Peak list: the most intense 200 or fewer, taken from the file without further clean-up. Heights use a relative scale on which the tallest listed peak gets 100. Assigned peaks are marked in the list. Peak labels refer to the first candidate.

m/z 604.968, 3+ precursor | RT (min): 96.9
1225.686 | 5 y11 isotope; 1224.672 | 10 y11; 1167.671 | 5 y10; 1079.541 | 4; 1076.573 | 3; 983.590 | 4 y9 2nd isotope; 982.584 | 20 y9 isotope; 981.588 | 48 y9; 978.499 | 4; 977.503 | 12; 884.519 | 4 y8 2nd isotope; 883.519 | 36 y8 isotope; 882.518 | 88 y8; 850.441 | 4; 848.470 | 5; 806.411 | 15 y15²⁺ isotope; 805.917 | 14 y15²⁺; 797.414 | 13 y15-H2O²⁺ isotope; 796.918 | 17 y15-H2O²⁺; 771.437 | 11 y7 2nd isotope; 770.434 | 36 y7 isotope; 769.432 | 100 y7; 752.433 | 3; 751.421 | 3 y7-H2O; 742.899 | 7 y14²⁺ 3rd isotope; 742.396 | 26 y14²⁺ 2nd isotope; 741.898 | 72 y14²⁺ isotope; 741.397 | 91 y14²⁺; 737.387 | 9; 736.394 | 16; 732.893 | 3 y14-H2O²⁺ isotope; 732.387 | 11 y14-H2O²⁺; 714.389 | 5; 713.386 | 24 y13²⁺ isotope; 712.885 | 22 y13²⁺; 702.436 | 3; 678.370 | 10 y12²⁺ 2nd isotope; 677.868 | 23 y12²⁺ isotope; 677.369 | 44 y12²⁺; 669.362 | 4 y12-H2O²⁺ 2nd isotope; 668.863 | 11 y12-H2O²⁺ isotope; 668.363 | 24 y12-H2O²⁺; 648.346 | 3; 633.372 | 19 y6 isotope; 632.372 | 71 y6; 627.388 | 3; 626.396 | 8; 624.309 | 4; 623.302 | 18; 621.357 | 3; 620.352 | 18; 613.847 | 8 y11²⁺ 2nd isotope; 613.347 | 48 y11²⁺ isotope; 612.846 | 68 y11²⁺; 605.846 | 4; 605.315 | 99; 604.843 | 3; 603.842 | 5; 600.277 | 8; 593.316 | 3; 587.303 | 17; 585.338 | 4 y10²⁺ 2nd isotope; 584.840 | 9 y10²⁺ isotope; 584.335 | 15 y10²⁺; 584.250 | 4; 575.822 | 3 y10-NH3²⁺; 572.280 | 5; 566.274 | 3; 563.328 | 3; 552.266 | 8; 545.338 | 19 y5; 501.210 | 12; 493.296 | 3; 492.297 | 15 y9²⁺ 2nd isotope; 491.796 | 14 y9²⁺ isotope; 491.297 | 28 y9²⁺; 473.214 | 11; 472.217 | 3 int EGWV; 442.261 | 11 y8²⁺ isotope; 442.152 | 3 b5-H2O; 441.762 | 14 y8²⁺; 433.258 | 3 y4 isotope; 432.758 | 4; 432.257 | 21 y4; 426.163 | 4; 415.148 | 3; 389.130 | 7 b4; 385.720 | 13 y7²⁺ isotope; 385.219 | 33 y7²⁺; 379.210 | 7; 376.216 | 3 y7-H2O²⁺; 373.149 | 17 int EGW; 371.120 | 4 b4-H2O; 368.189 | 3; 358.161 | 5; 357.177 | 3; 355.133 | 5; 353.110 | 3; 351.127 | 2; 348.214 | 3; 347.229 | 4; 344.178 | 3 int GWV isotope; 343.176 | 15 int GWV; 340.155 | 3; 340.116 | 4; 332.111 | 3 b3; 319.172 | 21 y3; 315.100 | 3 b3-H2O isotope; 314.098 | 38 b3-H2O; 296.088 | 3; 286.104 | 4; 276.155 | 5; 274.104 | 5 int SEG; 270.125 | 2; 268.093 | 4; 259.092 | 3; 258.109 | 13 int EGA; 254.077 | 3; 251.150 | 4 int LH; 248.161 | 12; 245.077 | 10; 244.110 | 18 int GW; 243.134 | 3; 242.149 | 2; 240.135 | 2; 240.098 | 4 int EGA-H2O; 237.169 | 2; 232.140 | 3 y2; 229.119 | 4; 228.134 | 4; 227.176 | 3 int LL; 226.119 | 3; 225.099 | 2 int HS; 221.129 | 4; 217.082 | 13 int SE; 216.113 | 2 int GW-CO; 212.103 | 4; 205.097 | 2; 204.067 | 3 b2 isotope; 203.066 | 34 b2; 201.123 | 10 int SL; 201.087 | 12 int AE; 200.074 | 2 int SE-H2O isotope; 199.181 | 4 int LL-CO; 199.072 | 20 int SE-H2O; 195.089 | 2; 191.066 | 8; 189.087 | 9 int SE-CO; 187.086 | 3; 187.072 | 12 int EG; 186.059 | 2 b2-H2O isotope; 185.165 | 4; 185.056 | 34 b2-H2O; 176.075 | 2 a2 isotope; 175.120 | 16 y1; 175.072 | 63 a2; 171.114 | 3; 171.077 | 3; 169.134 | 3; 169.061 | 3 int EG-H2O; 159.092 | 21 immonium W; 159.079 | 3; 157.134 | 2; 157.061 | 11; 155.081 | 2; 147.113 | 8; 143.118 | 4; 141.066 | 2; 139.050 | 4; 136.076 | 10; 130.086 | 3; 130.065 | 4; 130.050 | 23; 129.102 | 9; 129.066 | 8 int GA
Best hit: DSEGAEGWVLHSLLSGR (99%)
Formula: C78H121N23O27
Cleavages seen: 15 of 16
Observed mass: 1811.882 Da
Residues the ladder does not order: D1-S2

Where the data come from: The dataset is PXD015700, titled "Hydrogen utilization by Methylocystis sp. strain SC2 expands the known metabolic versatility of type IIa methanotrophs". The sample under study is from Methylocystis hydrogenophila. Sample conditions: strain: SC2; material: cells. Proteins were subjected to digestion with trypsin. Instrument: Q Exactive.